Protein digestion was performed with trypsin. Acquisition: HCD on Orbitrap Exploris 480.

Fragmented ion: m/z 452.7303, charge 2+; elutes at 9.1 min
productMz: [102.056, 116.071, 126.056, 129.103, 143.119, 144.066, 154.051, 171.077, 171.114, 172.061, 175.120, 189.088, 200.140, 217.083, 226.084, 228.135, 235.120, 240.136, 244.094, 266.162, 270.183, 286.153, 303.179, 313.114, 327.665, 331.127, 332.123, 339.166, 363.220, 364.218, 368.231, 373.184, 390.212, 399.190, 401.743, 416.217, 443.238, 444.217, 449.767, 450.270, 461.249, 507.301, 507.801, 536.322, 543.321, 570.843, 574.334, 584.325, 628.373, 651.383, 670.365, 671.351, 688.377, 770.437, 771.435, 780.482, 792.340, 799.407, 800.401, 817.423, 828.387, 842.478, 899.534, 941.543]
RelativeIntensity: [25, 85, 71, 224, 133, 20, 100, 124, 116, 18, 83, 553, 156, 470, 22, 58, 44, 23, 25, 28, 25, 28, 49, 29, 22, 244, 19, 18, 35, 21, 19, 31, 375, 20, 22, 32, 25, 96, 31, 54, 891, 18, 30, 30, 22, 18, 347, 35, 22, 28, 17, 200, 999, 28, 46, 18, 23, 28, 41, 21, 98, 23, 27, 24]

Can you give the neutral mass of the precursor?
903.446 Da; that is (m/z − 1.00728) times 2.

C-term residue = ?
R, arginine.

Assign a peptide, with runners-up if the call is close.
SENLASQR
Match probability: 99%

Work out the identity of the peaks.
102.056,imm(E)
175.120,y1
189.088,a2
200.140,int. NL-CO
217.083,b2
226.084,int. EN-H2O
228.135,int. NL
244.094,int. EN
286.153,y2-NH3
303.179,y2
313.114,b3-H2O
331.127,b3
373.184,y3-NH3
390.212,y3
443.238,y4-H2O
461.249,y4
574.334,y5
670.365,y6-H2O
671.351,y6-NH3
688.377,y6
799.407,y7-H2O
800.401,y7-NH3
817.423,y7

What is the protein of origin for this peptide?
Elongation factor G (C3Y92_19550, A0A4P6HPS9, Solidesulfovibrio carbinolicus), residues 2 to 9.